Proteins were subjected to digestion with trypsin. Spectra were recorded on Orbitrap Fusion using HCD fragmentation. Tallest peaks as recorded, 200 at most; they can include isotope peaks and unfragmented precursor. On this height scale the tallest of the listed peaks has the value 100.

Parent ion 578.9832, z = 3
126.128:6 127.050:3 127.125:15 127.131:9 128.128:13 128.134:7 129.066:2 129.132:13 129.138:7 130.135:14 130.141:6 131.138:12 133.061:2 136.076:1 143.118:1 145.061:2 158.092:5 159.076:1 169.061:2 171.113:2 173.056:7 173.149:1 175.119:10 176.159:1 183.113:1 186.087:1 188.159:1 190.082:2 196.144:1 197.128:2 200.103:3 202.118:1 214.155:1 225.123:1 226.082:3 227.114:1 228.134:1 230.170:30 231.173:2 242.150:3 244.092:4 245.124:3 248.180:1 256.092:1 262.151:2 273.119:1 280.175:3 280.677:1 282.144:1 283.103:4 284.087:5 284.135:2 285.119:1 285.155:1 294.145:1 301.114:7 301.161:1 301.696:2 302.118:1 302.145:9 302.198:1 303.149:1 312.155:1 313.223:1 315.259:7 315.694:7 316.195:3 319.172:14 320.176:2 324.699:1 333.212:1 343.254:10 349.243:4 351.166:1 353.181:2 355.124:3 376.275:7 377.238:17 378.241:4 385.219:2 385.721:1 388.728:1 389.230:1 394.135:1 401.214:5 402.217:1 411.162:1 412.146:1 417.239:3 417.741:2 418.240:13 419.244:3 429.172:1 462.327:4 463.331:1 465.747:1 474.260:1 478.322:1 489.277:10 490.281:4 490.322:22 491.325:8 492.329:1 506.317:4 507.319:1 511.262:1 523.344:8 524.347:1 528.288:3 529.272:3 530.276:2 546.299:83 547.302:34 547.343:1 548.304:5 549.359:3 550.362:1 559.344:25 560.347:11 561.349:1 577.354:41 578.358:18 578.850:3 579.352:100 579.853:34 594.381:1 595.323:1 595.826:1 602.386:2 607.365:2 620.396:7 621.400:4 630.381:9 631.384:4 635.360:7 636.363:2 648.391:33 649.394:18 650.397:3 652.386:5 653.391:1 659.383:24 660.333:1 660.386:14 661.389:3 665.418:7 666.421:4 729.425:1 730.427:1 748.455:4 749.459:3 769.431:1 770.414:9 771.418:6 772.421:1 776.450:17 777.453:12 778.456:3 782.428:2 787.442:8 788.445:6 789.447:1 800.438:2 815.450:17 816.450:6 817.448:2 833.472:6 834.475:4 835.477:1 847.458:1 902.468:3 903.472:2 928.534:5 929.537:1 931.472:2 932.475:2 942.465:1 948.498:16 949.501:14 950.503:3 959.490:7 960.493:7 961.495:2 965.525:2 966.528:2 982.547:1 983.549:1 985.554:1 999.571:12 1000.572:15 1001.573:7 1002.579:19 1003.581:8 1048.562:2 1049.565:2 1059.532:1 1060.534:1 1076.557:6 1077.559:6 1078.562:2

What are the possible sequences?
[TMT6plex]-FLSAQGDQLGAVGSR
Confidence: 99%

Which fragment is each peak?
175.119: y1
262.151: y2
319.172: y3
418.240: y4
489.277: y5
546.299: y6
659.383: y7
787.442: y8
902.468: y9
959.490: y10
377.238: b1
490.322: b2
577.354: b3
648.391: b4
776.450: b5
833.472: b6
948.498: b7
1076.557: b8
158.092: y1-NH3
245.124: y2-NH3
301.161: y3-H2O
302.145: y3-NH3
401.214: y4-NH3
528.288: y6-H2O
529.272: y6-NH3
769.431: y8-H2O
770.414: y8-NH3
385.219: y8-H2O++
942.465: y10-NH3
559.344: b3-H2O
630.381: b4-H2O
931.472: b7-NH3
1059.532: b8-NH3
349.243: a1
462.327: a2
549.359: a3
620.396: a4
748.455: a5
1048.562: a8
127.050: internal GS-H2O
129.066: internal GA
143.118: internal LG-CO
145.061: internal GS
159.076: internal SA
171.113: internal LG
173.056: internal GD
186.087: internal QG
200.103: internal AQ
214.155: internal QL-CO
228.134: internal GAV
242.150: internal QL
244.092: internal DQ
285.155: internal GAVG
301.114: internal QGD
429.172: internal QGDQ
230.170: intact tag
126.128: tag reporter
127.125: tag reporter
127.131: tag reporter
128.128: tag reporter
128.134: tag reporter
129.132: tag reporter
129.138: tag reporter
130.135: tag reporter
130.141: tag reporter
131.138: tag reporter
231.173: intact tag iso1
302.118: internal QGD iso1
303.149: y3-NH3 iso1
320.176: y3 iso1
378.241: b1 iso1
385.721: y8-H2O++ iso1
402.217: y4-NH3 iso1
419.244: y4 iso1
463.331: a2 iso1
490.281: y5 iso1
491.325: b2 iso1
492.329: b2 iso2
530.276: y6-NH3 iso1
547.302: y6 iso1
548.304: y6 iso2
550.362: a3 iso1
560.347: b3-H2O iso1
561.349: b3-H2O iso2
578.358: b3 iso1
621.400: a4 iso1
631.384: b4-H2O iso1
649.394: b4 iso1
650.397: b4 iso2
660.386: y7 iso1
661.389: y7 iso2
749.459: a5 iso1
771.418: y8-NH3 iso1
772.421: y8-NH3 iso2
777.453: b5 iso1
778.456: b5 iso2
788.445: y8 iso1
789.447: y8 iso2
834.475: b6 iso1
835.477: b6 iso2
903.472: y9 iso1
932.475: b7-NH3 iso1
949.501: b7 iso1
950.503: b7 iso2
960.493: y10 iso1
961.495: y10 iso2
1049.565: a8 iso1
1060.534: b8-NH3 iso1
1077.559: b8 iso1
1078.562: b8 iso2

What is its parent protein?
GM14617p (Mccc1, Q9V9T5), residues 611 to 625.

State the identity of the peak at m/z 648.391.
The identity of the m/z 648.391 peak is b4: the first 4 residues (FLSA), charge 1+.

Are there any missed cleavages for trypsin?
None.

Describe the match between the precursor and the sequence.
A theoretical m/z of 578.9827 puts the error at +0.8 ppm.